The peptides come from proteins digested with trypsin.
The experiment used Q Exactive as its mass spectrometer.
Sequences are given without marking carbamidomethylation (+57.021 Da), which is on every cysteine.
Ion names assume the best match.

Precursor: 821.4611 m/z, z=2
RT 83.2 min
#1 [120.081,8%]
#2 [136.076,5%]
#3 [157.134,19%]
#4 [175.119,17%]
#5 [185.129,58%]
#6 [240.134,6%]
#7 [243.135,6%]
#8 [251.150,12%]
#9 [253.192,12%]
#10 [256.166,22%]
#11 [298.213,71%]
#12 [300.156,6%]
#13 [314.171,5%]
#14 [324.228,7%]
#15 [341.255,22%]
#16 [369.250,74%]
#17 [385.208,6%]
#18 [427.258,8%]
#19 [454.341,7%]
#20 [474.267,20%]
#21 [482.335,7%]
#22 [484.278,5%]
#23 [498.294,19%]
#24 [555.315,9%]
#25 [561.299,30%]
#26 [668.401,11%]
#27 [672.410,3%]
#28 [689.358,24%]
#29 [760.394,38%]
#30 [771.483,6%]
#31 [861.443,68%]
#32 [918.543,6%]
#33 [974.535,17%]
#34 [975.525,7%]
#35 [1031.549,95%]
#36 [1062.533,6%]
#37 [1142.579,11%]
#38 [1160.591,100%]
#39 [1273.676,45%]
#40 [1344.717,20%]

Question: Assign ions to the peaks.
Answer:
1160.59	y11
1031.55	y10
369.25	b4
298.21	b3
861.44	y8
185.13	b2
1273.68	y12
760.39	y7
561.30	y5
689.36	y6
256.17	internal-ALA
341.26	a4
1344.72	y13
474.27	y4
157.13	a2
175.12	y1
974.54	y9
668.40	b7
1142.58	y11-18
427.26	internal-LAIE
482.34	b5
454.34	a5
243.14	internal-IE
300.16	internal-IEG
314.17	internal-AIE

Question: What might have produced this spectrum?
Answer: {"LALAIEGLTAQSPTTR": "99%"}

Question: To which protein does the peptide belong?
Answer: Glycine--tRNA ligase beta subunit (glyS, A1AZF8), residues 52 to 67.